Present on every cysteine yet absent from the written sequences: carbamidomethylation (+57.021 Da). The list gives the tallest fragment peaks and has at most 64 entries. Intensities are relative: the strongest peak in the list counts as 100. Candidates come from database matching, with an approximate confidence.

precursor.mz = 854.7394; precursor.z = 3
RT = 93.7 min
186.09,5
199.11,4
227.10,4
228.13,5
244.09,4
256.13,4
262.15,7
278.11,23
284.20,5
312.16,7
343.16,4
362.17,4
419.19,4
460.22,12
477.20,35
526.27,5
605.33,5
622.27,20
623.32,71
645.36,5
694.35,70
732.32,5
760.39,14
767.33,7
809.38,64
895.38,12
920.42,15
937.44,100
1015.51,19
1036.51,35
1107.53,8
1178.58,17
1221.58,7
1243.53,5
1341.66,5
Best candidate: LGIPTYDPSAYYNAVQDAPYTSR
Certainty: 0.99
Modifications: none; Calculated mass: 2561.2074 Da; Error: -4.3 ppm; Share of listed intensity explained: 90%; Bond coverage: 14 of 22; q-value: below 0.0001; Source protein: Type I secretion outer membrane protein, TolC family (Pden_2727, A1B5L7); Organism: Paracoccus denitrificans; Observed mass: 2561.196 Da; Order taken from the database: L1-I3, P4-Y6, P8-A10, Y20-T21, S22-R23
Fragment annotation: 186.09 [internal NA] | 199.11 [internal PT] | 228.13 [internal VQ] | 244.09 [internal QD] | 256.13 [internal PSA] | 262.15 [y2+] | 278.11 [internal YN] | 284.20 [b3+] | 312.16 [y5++] | 343.16 [internal VQD] | 362.17 [internal PTY] | 419.19 [internal PSAY] | 460.22 [y8-H2O++] | 477.20 [internal PTYD] | 526.27 [y4+] | 623.32 [y5+] | 645.36 [b6+] | 694.35 [y6+] | 760.39 [b7+] | 809.38 [y7+] | 920.42 [y8-NH3+] | 937.44 [y8+] | 1015.51 [b10+] | 1036.51 [y9+] | 1107.53 [y10+] | 1178.58 [b11+] | 1221.58 [y11+]

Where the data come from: Sampled organism(s): Paracoccus denitrificans PD1222. Experimental condition: strain: PD1222; material: cells; time: mid-exponential phase; extract: SDS lysate, tryptic peptides (SP3). The peptides result from digestion with trypsin. The measurements were made on Q Exactive.